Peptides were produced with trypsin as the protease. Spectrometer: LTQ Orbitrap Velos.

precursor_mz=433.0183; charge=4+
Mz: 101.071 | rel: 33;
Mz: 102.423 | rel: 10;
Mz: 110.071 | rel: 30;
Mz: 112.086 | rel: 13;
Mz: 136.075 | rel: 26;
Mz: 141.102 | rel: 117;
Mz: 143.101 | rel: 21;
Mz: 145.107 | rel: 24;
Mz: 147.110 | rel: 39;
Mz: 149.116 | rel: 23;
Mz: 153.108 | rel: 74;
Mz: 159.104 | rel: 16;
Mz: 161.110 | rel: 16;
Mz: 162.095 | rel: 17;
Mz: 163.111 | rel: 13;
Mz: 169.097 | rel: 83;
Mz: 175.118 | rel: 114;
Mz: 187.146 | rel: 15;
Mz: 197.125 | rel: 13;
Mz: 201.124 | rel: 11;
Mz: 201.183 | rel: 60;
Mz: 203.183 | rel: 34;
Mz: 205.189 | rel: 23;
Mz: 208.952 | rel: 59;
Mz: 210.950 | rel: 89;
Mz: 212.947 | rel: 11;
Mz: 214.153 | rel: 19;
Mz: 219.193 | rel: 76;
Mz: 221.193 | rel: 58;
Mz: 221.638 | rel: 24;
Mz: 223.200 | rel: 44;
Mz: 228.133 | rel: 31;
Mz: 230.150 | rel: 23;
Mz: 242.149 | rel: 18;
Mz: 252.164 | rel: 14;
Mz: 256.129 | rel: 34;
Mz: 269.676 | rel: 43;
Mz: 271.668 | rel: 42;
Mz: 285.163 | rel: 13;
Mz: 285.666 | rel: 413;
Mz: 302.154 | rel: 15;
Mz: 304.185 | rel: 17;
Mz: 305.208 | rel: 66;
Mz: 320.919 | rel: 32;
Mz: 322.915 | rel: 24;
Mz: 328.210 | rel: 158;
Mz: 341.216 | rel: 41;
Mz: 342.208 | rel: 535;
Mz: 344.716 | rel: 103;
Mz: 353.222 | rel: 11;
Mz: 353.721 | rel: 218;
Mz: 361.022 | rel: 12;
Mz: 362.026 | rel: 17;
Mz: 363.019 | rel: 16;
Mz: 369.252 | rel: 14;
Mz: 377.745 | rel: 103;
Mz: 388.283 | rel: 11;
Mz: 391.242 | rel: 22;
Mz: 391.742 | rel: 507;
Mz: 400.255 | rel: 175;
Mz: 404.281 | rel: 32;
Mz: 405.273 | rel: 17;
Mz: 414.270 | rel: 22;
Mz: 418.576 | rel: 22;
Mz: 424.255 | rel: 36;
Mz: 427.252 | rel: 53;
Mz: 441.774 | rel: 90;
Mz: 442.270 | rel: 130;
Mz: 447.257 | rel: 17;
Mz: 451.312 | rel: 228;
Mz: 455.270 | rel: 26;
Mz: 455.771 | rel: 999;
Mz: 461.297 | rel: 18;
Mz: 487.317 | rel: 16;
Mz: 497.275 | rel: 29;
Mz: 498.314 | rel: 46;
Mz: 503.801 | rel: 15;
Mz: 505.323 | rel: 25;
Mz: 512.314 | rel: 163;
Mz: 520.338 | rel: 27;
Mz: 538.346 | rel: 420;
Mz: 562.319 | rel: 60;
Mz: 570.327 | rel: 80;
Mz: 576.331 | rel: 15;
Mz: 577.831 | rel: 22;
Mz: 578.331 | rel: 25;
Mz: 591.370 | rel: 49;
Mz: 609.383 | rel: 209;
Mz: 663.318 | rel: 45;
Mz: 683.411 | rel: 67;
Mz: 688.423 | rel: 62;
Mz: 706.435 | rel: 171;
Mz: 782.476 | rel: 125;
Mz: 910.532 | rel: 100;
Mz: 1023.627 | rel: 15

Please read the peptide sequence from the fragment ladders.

Neutral precursor mass: 1728.044 Da, from m/z 433.0183 at charge 4+.

y series from the C-terminal end, starting value H2O + H+ (19.018):
y1 451.312: +432.294 = K(+304.21)
y2 538.346: +87.034 = S
y3 609.383: +71.037 = A
y4 706.435: +97.052 = P
MH+ - last y ion: 1022.62 = an unassigned stretch

b ladder from the N-terminus, baseline proton = 1.007:
b1 442.270: +441.263 = H with the terminal +304.21
b2 570.327: +128.057 = Q
b3 683.411: +113.084 = L/I
b4 782.476: +99.065 = V
b5 910.532: +128.056 = Q
b6 1023.627: +113.095 = L/I

The peptide that matches is [iTRAQ8plex]-HQIVQIPASK[iTRAQ8plex], with a calculated mass of 1728.051 Da. Caveat: nothing in these steps tells L from I.

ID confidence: very high
Fragment annotation:
455.771: b5++
342.208: b3++
391.742: b4++
538.346: y2
285.666: b2++
451.312: y1
353.721: y4++
609.383: y3
706.435: y4
512.314: b6++
442.270: b1
782.476: b4
141.102: internal PA-CO
344.716: y4-H2O++
910.532: b5
169.097: internal PA
570.327: b2
683.411: b3
305.208: cleaved tag
688.423: y4-H2O
591.370: y3-H2O
269.676: y2++
341.216: internal QIV
256.129: internal PAS
101.071: imm Q
228.133: internal VQ
110.071: imm H
520.338: y2-H2O
221.638: b1++
414.270: a1
214.153: internal QI-CO
242.149: internal QI
447.257: b5-NH3++
1023.627: b6
503.801: b6-NH3++